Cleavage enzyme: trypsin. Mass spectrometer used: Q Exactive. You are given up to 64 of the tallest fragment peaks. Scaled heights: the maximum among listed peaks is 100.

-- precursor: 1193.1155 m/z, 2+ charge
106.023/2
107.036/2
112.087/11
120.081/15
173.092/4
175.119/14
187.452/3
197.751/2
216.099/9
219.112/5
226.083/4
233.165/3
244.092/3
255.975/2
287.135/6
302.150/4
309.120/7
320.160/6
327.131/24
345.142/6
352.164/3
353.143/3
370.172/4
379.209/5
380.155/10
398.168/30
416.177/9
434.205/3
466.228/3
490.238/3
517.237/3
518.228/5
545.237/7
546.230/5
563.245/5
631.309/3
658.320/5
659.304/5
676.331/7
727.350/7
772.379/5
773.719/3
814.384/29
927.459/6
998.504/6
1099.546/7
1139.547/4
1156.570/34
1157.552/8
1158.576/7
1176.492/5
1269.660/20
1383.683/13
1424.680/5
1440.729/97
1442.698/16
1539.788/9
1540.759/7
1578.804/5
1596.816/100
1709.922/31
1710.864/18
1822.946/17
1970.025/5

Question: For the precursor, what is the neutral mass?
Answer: That works out to 2384.216 Da: (m/z − 1.00728) × 2.

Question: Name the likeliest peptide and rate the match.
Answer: ENTAFLIGVGNLGTALSGYQGFR
Estimated probability: 0.99

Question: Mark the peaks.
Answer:
112.087: imm. R-NH3
120.081: imm. F
173.092: internal-TA
175.119: y1
216.099: a2
219.112: internal-AF
226.083: b2-H2O
244.092: b2
287.135: internal-NTA
302.150: internal-TAF-H2O
320.160: internal-TAF
327.131: b3-H2O
345.142: b3
379.209: y3
398.168: b4-H2O
416.177: b4
434.205: internal-NTAF
490.238: y4-NH3
545.237: b5-H2O
563.245: b5
658.320: b6-H2O
659.304: b6-NH3
676.331: b6
727.350: y6
772.379: b7-NH3
814.384: y7
927.459: y8
998.504: y9
1099.546: y10
1139.547: y11-NH3
1156.570: y11
1269.660: y12
1383.683: y13
1440.729: y14
1539.788: y15
1578.804: y16-H2O
1596.816: y16
1709.922: y17
1822.946: y18
1970.025: y19

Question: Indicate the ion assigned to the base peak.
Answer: Identity of m/z 1596.816: y16 - the last 16 residues (GVGNLGTALSGYQGFR), charge 1+.

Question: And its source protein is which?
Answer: Redox-sensing transcriptional repressor Rex (rex, S6A4E3, Treponema pedis), residues 84 to 106.